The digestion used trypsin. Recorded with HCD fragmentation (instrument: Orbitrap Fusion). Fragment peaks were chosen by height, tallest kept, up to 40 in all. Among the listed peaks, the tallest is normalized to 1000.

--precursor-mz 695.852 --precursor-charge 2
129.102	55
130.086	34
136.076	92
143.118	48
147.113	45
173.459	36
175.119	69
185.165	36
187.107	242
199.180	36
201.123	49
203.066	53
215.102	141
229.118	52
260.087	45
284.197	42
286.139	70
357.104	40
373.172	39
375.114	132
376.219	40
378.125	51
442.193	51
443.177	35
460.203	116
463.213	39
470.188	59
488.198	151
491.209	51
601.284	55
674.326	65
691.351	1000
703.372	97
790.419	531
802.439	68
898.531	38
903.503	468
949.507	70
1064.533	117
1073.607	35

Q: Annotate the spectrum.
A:
y(1) +R	175.119
y(7)	691.351
y(8) +V	790.419
y(9) +I	903.503
y(11) +GL	1073.607
b(2) +DS	203.066
b(4) +DG	375.114
b(5) +L	488.198
b(6) +I	601.284
y(7)-NH3	674.326
b(4)-H2O	357.104
b(5)-H2O	470.188
a(5)	460.203
internal-SDG	260.087
internal-GLI	284.197
internal-DGL	286.139
internal-SDGL	373.172

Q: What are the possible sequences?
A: DSDGLIVPGGFGTR
Match confidence: 0.99

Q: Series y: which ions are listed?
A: y1, y7, y8, y9 and y11.